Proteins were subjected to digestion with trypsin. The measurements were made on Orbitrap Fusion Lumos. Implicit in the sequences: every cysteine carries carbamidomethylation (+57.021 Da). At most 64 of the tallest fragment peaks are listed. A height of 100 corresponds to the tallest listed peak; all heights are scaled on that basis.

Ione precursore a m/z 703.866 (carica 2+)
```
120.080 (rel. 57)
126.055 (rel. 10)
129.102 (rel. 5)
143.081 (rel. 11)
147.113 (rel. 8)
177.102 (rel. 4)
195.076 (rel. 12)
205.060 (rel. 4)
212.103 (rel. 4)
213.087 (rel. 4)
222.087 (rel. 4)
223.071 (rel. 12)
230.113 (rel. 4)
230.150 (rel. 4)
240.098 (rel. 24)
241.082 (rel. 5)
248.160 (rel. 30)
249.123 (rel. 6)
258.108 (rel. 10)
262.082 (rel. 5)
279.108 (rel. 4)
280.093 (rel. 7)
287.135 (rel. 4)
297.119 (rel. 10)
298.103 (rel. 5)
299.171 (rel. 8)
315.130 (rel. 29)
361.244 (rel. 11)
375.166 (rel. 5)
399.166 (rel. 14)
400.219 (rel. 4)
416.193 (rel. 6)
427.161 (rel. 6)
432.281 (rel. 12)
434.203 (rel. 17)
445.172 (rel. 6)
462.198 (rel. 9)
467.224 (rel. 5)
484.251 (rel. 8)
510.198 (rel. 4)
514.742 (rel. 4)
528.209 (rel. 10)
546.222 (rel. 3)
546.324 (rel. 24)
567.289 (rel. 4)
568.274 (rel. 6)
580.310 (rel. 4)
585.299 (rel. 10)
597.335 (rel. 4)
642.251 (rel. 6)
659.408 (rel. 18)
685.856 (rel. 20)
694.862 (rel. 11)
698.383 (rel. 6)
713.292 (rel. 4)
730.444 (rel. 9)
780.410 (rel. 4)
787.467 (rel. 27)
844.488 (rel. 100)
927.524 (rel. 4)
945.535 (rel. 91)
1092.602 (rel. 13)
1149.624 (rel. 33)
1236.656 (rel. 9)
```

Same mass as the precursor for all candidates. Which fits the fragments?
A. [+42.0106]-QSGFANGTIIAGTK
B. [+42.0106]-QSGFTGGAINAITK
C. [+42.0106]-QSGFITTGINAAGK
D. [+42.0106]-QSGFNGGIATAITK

Candidate B, [+42.0106]-QSGFTGGAINAITK. The number of matched b and y ions is 9 for A, 16 for B, 8 for C and 11 for D.

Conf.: 0.85
Labelled peaks: 120.080 imm(F), 129.102 y1-H2O, 143.081 a1, 147.113 y1, 230.113 a2, 230.150 y2-H2O, 240.098 b2-H2O, 241.082 b2-NH3, 248.160 y2, 249.123 internal FT, 258.108 b2, 287.135 a3, 297.119 b3-H2O, 298.103 b3-NH3, 299.171 internal AIN, 315.130 b3, 361.244 y3, 400.219 internal NAIT, 432.281 y4, 434.203 a4, 445.172 b4-NH3, 462.198 b4, 546.222 b5-NH3, 546.324 y5, 659.408 y6, 694.862 p-H2O 2+, 730.444 y7, 787.467 y8, 844.488 y9, 927.524 y10-H2O, 945.535 y10, 1092.602 y11, 1149.624 y12, 1236.656 y13